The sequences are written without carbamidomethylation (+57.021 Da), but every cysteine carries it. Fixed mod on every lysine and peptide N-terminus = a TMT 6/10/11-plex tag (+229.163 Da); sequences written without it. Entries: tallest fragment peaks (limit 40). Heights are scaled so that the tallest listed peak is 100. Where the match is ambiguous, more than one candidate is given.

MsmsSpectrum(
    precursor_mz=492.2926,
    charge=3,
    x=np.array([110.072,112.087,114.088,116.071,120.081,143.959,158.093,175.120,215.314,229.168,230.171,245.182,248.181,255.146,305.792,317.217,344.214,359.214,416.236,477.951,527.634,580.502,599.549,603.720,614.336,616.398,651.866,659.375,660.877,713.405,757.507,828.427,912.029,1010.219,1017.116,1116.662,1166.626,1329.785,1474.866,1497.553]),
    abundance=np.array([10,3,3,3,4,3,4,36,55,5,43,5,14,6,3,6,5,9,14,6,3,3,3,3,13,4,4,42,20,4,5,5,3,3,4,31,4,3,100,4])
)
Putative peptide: EGPTVETKR 99%
Precursor mass error: +0.2 ppm
Intensity explained: 53%
Bond coverage: 6 of 8
Species: Homo sapiens
Peak labels: 112.087 (imm. R-NH3), 158.093 (y1-NH3), 175.120 (y1), 230.171 (tag ion), 317.217 (y3++), 359.214 (b1), 416.236 (b2), 614.336 (b4), 616.398 (y3-NH3), 713.405 (b5), 1116.662 (y8), 1474.866 (precursor)

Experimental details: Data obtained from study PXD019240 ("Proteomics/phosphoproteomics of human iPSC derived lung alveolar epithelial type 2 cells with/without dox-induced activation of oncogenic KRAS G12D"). The material is from Homo sapiens. Sample conditions: strain: iPSC line with NKX2-1 GFP and SFTPC tdTomato reporters; material: iPSC-derived alveolar epithelial type 2 cells; genotype: doxycycline-inducible KRAS G12D in AAVS1; extract: whole proteome; tmt mix: doxycycline vs vehicle. Enzyme used for proteolysis: trypsin. Data were collected on Q Exactive HF-X. Where isotope peaks gave a fragment's charge, it was converted to its singly charged m/z.